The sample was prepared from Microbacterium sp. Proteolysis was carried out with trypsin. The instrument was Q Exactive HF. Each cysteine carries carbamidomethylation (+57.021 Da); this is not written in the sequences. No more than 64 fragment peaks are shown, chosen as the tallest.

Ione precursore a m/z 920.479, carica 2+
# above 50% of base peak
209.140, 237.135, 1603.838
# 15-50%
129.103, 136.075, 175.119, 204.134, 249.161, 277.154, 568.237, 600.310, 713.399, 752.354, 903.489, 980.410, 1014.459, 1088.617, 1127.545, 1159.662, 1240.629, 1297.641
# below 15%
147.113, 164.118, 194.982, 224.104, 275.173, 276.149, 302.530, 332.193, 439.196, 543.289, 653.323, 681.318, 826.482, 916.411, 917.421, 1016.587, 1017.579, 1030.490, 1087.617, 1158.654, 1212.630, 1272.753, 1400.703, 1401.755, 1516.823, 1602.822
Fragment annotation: 147.113 -> y1+ +K, 204.134 -> y2+ +G, 275.173 -> y3+ +A, 332.193 -> y4+ +G, 543.289 -> y6+ +PN, 600.310 -> y7+ +G, 713.399 -> y8+ +L, 826.482 -> y9+ +I, 1014.459 -> b8+, 1127.545 -> b9+ +I, 1240.629 -> b10+ +L, 1297.641 -> b11+ +G, 129.103 -> y1-H2O+, 1212.630 -> a10+
Candidate peptides:
1) VDDDQRWVILGPNGAGK: highly likely, 90%
Elemental formula: C80H126N24O26; Matched intensity: 28%; Cleavages seen: 8 of 16; Order not shown by the fragments: V1-V8, P12-N13
Probable co-eluting peptide: HVSDELAAIEEAGLTKR [z=2] - 175.119 -> y1+, 237.135 -> b2+, 439.196 -> b4+, 568.237 -> b5+, 681.318 -> b6+, 752.354 -> b7+, 903.489 -> y8+, 1087.617 -> y10+, 1158.654 -> y11+